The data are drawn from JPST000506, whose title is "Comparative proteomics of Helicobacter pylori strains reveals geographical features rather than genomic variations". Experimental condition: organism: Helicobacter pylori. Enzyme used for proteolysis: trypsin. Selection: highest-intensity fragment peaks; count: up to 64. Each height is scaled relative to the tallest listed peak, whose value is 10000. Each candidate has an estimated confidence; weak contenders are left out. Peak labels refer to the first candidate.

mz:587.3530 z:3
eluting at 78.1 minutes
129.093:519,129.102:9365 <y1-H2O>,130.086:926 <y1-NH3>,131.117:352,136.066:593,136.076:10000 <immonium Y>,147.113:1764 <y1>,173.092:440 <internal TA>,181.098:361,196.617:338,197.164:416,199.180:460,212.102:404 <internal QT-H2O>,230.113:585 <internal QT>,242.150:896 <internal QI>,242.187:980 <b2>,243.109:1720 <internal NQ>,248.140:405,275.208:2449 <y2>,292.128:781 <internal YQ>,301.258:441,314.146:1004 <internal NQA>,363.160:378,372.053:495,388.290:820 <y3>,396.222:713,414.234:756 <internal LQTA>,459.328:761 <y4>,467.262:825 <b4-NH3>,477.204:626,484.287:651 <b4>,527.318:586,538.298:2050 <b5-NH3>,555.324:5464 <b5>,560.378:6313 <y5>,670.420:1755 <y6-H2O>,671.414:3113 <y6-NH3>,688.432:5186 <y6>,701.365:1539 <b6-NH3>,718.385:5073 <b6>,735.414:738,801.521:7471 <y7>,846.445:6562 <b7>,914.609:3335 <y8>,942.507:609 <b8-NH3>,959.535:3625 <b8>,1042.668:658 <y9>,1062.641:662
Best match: KLNQAYQILQTALKK
Reliability: 55%
Could also be: KINQAYQILQTALKK [40%]
I/L variants: identical fragment masses.
Observed mass: 1759.037 Da